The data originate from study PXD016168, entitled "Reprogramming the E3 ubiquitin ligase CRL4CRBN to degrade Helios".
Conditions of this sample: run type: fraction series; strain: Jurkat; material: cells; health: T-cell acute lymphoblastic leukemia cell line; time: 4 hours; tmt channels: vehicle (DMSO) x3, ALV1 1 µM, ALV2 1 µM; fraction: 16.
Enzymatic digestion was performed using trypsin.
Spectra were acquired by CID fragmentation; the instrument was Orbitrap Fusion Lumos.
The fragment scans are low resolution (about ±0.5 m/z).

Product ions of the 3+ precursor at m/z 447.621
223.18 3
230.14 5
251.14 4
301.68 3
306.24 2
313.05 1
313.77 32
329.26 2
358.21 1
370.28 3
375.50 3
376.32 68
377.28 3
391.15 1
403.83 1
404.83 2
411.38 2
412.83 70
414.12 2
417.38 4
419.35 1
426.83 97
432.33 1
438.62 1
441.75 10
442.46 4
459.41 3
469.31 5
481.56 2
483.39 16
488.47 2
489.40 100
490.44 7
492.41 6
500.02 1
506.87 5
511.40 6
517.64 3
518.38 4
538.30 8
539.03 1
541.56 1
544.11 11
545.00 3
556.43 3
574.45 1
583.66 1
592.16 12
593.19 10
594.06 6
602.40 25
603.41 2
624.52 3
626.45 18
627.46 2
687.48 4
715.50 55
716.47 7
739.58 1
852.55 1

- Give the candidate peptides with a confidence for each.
  (tmt)-VLC(cam)LHLK(tmt)
ID confidence: 99%

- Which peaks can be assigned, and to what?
  y1 376.32, y2 489.40, y3 626.45, y3++ 313.77, y4 739.58, y4++ 370.28, y6++ 506.87, b1 329.26, b2 442.46, b3 602.40, b4 715.50, b5 852.55, b5++ 426.83, b6++ 483.39, y1 iso1 377.28, y2 iso1 490.44, b3 iso1 603.41, y3 iso1 627.46, b4 iso1 716.47

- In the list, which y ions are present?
  y1, y2, y3, y4 and y6.

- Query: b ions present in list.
  b1, b2, b3, b4, b5 and b6.

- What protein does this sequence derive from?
  Ubiquitin carboxyl-terminal hydrolase 3 (USP3, Q9Y6I4), residues 406 to 412.